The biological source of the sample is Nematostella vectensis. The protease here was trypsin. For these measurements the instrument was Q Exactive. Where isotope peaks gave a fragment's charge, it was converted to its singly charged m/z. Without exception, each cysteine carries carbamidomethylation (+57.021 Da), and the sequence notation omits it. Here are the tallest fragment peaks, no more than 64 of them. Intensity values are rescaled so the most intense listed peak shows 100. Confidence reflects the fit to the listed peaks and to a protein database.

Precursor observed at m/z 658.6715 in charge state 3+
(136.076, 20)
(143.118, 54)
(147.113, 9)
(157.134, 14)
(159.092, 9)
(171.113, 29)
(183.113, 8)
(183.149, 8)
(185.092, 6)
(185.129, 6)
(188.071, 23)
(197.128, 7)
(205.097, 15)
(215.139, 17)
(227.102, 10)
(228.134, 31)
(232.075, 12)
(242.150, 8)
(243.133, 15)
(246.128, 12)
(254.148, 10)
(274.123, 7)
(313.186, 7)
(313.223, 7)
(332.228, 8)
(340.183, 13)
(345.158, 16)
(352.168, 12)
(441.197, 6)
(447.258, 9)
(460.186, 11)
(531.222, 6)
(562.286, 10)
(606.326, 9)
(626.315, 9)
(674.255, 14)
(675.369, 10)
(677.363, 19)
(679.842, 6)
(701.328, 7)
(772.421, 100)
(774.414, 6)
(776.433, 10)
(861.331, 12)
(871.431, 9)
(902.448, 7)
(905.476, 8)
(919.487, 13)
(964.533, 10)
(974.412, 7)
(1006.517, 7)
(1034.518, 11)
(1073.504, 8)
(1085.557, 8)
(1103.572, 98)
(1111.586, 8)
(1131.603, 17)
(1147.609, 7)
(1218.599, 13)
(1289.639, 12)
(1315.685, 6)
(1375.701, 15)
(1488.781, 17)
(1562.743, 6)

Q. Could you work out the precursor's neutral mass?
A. 1972.993 Da, from (m/z − 1.00728) × 3.

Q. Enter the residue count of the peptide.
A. It has 19 residues.

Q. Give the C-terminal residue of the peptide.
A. K, that is, lysine.

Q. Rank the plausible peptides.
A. AVGLACLADPSFPIDDGKK (0.99)

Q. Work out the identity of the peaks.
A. 772.421 y7, 1103.572 y10, 143.118 a2, 228.134 b3, 171.113 b2, 345.158 int LAC, 157.134 int LA-28, 1218.599 y11, 919.487 y8, 1289.639 y12, 246.128 int CL-28, 232.075 int AC, 460.186 int CLAD, 562.286 y5, 675.369 y6, 147.113 y1, 447.258 y4, 626.315 int PIDDGK, 871.431 b9, 242.150 int GLA, 332.228 y3, 1085.557 y10-18, 274.123 int CL, 902.448 y17^2, 1006.517 y9, 1562.743 y14, 185.092 int PS, 185.129 int LA, 441.197 int PIDD

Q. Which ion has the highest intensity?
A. Assignment for m/z 772.421: y7, i.e. the last 7 residues (PIDDGKK), charge 1+.

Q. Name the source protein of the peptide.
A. Peptidase S1 domain-containing protein (NEMVEDRAFT_v1g229125, A7S0M2), residues 90 to 108.